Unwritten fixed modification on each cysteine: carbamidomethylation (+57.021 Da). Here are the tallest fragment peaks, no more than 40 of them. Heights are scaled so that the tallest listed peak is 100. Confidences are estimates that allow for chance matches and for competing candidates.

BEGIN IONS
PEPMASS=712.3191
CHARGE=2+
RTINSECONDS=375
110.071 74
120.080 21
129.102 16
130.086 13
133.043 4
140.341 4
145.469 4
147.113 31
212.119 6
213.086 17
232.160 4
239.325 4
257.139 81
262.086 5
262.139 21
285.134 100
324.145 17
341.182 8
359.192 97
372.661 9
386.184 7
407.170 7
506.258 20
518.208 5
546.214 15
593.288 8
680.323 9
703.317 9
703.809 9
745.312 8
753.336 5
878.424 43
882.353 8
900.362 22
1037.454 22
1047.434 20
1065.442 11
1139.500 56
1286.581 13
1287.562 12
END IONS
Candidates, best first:
* HFTCPTSSFPDK: 99%
Modifications: only the fixed ones
Formula: C63H90N16O20S
Calculated mass: 1422.6238 Da
Error: -0.1 ppm
Share of listed intensity explained: 91%
Cleavages seen: 10 of 11
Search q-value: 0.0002
Precursor neutral mass: 1422.624 Da
Identified fragments:
* 285.134 = b2
* 359.192 = y3
* 257.139 = a2
* 110.071 = imm. H
* 1139.500 = y10
* 878.424 = y8
* 147.113 = y1
* 900.362 = b8-H2O
* 1037.454 = a9
* 120.080 = imm. F
* 262.139 = y2
* 1047.434 = b9-H2O
* 506.258 = y4
* 213.086 = int(PD)
* 129.102 = y1-H2O
* 546.214 = b4
* 130.086 = y1-NH3
* 1286.581 = y11
* 1065.442 = b9
* 703.317 = precursor-H2O²⁺
* 680.323 = y6
* 372.661 = b6²⁺
* 703.809 = precursor-NH3²⁺
* 341.182 = y3-H2O
* 593.288 = y5
* 407.170 = b7-H2O²⁺
* 386.184 = b3
* 262.086 = int(TC)
* 133.043 = imm. C(cam)

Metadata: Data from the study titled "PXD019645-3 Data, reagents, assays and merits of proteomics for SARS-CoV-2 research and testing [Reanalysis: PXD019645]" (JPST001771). Digest: trypsin. Which instrument? Orbitrap Fusion Lumos.